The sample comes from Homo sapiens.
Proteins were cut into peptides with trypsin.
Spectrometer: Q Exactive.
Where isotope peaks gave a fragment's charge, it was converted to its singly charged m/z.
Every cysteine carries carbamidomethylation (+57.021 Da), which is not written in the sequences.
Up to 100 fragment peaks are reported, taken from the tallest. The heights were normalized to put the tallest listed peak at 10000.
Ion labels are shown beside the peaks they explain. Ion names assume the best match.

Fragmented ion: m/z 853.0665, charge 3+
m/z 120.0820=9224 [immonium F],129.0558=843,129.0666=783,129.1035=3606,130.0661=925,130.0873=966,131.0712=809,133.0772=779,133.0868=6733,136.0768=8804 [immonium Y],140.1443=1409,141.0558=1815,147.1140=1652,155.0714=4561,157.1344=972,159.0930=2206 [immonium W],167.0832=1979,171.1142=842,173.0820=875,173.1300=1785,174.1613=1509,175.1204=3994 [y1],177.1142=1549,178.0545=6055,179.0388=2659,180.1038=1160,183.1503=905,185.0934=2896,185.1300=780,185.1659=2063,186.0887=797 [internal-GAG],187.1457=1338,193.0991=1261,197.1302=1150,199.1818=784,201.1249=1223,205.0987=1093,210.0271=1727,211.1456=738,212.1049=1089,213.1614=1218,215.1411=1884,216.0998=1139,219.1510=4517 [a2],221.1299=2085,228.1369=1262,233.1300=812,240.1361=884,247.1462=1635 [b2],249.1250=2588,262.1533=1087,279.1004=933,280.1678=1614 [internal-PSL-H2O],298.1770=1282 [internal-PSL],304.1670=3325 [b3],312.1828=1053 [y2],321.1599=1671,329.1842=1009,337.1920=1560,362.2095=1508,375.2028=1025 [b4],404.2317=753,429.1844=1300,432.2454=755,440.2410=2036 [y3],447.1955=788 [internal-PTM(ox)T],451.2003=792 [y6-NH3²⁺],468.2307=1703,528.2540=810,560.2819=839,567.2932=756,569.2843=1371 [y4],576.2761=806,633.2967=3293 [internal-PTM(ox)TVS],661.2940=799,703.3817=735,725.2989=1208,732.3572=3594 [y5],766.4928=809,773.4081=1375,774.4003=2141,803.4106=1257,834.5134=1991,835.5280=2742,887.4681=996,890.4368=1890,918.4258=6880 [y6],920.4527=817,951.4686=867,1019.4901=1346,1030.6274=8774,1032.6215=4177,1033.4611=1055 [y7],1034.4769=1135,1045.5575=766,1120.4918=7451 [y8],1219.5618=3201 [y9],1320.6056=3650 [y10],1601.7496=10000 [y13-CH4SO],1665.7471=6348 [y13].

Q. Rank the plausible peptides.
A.
* VFGAGYPSLPTM(ox)TVSDWYEQHR (confidence 99%)

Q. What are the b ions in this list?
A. b2, b3 and b4.

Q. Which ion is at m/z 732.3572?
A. The peak at m/z 732.3572 is the ion y5, which here means the last 5 residues (YEQHR), charge 1+.